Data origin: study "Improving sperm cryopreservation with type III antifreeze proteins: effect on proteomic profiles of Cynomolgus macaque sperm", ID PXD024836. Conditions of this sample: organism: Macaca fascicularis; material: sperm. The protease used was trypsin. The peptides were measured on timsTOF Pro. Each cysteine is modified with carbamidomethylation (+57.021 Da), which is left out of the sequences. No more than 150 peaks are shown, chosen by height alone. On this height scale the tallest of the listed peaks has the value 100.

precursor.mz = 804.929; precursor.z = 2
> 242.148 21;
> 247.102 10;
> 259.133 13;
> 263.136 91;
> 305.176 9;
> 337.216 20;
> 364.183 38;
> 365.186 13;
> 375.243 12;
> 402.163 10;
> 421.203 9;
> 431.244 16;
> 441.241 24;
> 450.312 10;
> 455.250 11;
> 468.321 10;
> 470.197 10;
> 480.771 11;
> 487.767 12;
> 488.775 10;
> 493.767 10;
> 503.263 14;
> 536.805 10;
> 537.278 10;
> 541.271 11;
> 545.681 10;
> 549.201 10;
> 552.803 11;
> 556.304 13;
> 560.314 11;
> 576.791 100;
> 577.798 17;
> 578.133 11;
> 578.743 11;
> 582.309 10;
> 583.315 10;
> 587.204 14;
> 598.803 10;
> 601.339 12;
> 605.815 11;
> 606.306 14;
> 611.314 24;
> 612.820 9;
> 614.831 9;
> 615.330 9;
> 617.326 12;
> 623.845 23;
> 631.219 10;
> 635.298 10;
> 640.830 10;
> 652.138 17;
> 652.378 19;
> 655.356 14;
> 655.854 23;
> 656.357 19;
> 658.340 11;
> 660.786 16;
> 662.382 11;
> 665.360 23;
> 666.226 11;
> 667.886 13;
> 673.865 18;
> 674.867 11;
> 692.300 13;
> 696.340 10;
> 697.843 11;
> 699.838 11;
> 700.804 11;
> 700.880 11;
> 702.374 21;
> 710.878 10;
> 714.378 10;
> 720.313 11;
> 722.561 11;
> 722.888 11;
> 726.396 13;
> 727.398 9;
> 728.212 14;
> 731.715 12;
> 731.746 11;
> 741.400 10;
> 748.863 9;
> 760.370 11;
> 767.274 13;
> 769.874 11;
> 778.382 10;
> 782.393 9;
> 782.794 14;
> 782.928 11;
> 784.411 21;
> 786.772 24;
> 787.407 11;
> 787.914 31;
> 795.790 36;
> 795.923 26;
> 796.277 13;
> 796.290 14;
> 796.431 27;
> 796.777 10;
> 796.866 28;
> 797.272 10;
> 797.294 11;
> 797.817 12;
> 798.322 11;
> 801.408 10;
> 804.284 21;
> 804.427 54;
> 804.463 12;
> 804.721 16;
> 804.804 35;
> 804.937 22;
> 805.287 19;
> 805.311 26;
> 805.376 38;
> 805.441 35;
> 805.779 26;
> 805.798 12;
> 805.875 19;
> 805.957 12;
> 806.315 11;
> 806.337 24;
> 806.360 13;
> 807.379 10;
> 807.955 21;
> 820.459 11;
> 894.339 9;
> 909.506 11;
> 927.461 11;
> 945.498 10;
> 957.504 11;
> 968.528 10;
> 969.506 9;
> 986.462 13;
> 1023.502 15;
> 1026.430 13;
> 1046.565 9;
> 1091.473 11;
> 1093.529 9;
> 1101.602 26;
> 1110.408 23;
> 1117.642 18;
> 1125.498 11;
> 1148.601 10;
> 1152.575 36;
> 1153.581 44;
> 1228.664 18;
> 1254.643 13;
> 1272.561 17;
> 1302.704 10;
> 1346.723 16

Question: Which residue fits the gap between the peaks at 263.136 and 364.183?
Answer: For a gap of 101.047, the match is threonine (T), with residue mass 101.048.

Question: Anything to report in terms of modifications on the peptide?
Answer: No, there is none to report.

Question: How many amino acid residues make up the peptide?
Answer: 14 residues in total.

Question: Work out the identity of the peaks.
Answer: y2 = 263.136 | y3 = 364.183 | precursor-18^2 M+1 = 796.431 | precursor-18^2 = 795.923 | b12-17^2 = 665.360 | precursor^2 = 804.937 | b2 = 242.148 | y6 = 702.374 | b3-18 = 337.216 | b10 = 1117.642 | b12^2 = 673.865 | b11-17 = 1228.664 | b12 = 1346.723 | y3 M+1 = 365.186 | y11 = 1254.643 | b7 = 820.459 | b9-18^2 = 493.767 | b4 = 468.321 | b11-17^2 = 614.831 | b11-17^2 M+1 = 615.330

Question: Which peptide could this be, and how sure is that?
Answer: QLILTNHSPIQTPF
Reliability: very strong